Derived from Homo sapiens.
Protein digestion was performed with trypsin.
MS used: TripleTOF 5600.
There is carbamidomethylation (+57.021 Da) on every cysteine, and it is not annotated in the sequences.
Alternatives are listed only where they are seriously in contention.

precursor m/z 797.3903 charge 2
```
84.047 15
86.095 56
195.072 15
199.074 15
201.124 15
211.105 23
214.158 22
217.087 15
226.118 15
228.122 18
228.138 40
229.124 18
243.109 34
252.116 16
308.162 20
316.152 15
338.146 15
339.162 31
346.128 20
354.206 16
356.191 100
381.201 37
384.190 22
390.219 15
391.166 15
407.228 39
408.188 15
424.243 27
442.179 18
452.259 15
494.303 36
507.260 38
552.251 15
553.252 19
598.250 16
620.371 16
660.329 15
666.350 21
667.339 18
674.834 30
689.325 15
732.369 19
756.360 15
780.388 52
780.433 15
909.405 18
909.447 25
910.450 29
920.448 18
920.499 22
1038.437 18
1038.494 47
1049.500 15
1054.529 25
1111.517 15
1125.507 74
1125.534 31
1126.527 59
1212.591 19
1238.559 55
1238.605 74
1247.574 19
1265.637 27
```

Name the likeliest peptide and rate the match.
1. INQLSEENGDLSFK: 0.99

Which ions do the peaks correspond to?
86.095 (immonium L/I) | 211.105 (b(2)-NH3) | 228.138 (b(2)) | 316.152 (int DLS) | 339.162 (b(3)-NH3) | 346.128 (int SEE) | 356.191 (b(3)) | 452.259 (b(4)-NH3) | 494.303 (y(4)) | 666.350 (y(6)) | 667.339 (b(6)-H2O) | 674.834 (y(12)-H2O(2+)) | 780.388 (y(7)) | 909.447 (y(8)) | 910.450 (b(8)-H2O) | 1038.494 (y(9)) | 1125.507 (y(10)) | 1238.605 (y(11))